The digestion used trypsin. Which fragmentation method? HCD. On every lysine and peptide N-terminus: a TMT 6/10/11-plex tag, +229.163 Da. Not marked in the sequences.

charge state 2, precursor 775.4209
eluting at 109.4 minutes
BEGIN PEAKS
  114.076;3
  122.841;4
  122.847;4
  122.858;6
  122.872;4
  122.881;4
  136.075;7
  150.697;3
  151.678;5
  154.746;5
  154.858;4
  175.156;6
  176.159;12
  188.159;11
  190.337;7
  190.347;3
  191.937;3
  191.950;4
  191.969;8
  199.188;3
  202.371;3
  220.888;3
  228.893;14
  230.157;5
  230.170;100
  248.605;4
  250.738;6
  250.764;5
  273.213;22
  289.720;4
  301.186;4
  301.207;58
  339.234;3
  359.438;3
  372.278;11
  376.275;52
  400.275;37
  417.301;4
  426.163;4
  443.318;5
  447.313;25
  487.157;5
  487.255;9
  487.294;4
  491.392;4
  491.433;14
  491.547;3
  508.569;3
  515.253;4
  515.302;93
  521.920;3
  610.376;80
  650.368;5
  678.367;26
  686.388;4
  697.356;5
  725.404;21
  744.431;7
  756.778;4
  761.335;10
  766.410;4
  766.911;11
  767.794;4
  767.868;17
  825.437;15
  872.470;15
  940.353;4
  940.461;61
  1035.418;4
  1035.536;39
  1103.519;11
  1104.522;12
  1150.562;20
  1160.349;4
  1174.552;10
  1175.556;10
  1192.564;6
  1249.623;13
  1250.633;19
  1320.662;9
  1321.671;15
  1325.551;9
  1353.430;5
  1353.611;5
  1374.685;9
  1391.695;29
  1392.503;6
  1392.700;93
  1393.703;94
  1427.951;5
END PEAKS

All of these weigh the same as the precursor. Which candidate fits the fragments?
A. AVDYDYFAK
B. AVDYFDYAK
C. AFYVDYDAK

B, peptide AVDYFDYAK. The matched b and y ions number 12 for A, 16 for B and 8 for C.

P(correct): 99%
Explained peaks: {"immonium Y": 136.075, "intact tag": 230.170, "a1+": 273.213, "b1+": 301.207, "a2+": 372.278, "y1+": 376.275, "b2+": 400.275, "DYF internal": 426.163, "y2+": 447.313, "b3+": 515.302, "y3+": 610.376, "a4+": 650.368, "b4+": 678.367, "y4+": 725.404, "precursor-H2O++": 766.410, "precursor-NH3++": 766.911, "b5+": 825.437, "y5+": 872.470, "b6+": 940.461, "y6+": 1035.536, "b7+": 1103.519, "b7+ isotope": 1104.522, "y7+": 1150.562, "b8+": 1174.552, "b8+ isotope": 1175.556, "y8+": 1249.623, "y8+ isotope": 1250.633}